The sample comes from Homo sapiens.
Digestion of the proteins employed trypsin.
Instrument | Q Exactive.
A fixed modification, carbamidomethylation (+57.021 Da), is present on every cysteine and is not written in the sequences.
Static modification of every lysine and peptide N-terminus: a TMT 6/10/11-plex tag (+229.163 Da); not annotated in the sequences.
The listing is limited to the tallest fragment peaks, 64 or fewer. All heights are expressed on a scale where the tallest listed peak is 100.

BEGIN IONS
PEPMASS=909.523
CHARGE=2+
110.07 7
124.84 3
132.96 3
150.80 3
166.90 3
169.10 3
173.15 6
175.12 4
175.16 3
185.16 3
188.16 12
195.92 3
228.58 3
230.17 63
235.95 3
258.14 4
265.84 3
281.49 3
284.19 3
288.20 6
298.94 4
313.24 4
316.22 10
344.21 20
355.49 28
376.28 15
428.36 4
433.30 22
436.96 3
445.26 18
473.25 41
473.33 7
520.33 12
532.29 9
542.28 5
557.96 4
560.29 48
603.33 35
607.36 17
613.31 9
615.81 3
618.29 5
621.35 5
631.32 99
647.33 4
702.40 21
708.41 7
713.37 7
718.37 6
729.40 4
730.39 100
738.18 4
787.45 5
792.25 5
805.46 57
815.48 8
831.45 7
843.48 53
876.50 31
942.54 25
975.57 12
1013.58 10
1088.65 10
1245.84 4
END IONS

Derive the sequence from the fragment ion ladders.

Charge 2+ and m/z 909.523 put the neutral mass of the precursor at 1817.031 Da.

Here is the y series, read from the C-terminus and starting from water plus a proton (19.018):
y1 376.28: +357.26 = K(+229.16)
y2 433.30: +57.02 = G
y3 520.33: +87.03 = S
y4 607.36: +87.03 = S
y5 708.41: +101.05 = T
y6 805.46: +97.05 = P
y7 876.50: +71.04 = A
y8 975.57: +99.07 = V
y9 1088.65: +113.08 = L/I
Last y ion to MH+: 729.39 = unidentified residues

Reading from the N-terminal end, the b series starts at a proton (1.007):
b1 344.21: +343.20 = N with the terminal +229.16
b2 473.25: +129.04 = E
b3 560.29: +87.04 = S
b4 631.32: +71.03 = A
b5 730.39: +99.07 = V
b6 843.48: +113.09 = L/I
b7 942.54: +99.06 = V
b8 1013.58: +71.04 = A

The sequence assigned to this spectrum is NESAVIVAPTSSGK, and its computed mass is 1817.030 Da. Telling L from I takes more than these masses.

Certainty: firm, 99%
Peak assignments: 169.10 -> int(AP), 230.17 -> cleaved tag, 258.14 -> int(SAV), 284.19 -> int(AVI), 316.22 -> a1+, 344.21 -> b1+, 376.28 -> y1+, 433.30 -> y2+, 445.26 -> a2+, 473.25 -> b2+, 520.33 -> y3+, 532.29 -> a3+, 542.28 -> b3-H2O+, 560.29 -> b3+, 603.33 -> a4+, 607.36 -> y4+, 613.31 -> b4-H2O+, 631.32 -> b4+, 702.40 -> a5+, 708.41 -> y5+, 713.37 -> b5-NH3+, 730.39 -> b5+, 787.45 -> y6-H2O+, 805.46 -> y6+, 815.48 -> a6+, 843.48 -> b6+, 876.50 -> y7+, 942.54 -> b7+, 975.57 -> y8+, 1013.58 -> b8+, 1088.65 -> y9+